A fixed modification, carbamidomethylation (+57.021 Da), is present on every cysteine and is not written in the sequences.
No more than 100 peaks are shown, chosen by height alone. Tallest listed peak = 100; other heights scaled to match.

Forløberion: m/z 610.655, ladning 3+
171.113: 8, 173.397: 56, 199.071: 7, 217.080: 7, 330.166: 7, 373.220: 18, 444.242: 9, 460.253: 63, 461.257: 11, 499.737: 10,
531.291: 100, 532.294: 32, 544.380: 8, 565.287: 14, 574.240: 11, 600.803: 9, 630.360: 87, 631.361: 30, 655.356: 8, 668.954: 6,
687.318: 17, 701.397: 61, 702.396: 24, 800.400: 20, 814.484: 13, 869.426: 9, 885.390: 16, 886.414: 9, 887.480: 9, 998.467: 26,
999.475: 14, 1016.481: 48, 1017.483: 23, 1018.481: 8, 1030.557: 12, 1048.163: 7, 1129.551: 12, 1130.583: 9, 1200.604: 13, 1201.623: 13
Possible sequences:
1. LTDEDLLSELAVASPTR (99%)
Modified residues: none | Share of listed intensity explained: 77% | Source protein: Carbamoyl phosphate synthase large chain (carB, A0A0D8FSU5)
Matched peaks:
373.220: y(3)
460.253: y(4)
531.291: y(5)
630.360: y(6)
701.397: y(7)
814.484: y(8)
1030.557: y(10)
330.166: b(3)
574.240: b(5)
687.318: b(6)
800.400: b(7)
1016.481: b(9)
1200.604: b(11)
869.426: b(8)-18
998.467: b(9)-18
171.113: int. AV
199.071: int. TD-18
217.080: int. TD
461.257: y(4) isotope
532.294: y(5) isotope
631.361: y(6) isotope
702.396: y(7) isotope
999.475: b(9)-18 isotope
1017.483: b(9) isotope
1018.481: b(9) 2nd isotope

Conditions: Source organism: Ferrimicrobium acidiphilum DSM 19497. Experimental condition: run type: fraction series; strain: DSM 19497; material: cells; fraction: basic reverse phase fraction 09. Digested with trypsin. Peptides were fragmented with HCD and the spectra were recorded on Orbitrap Fusion.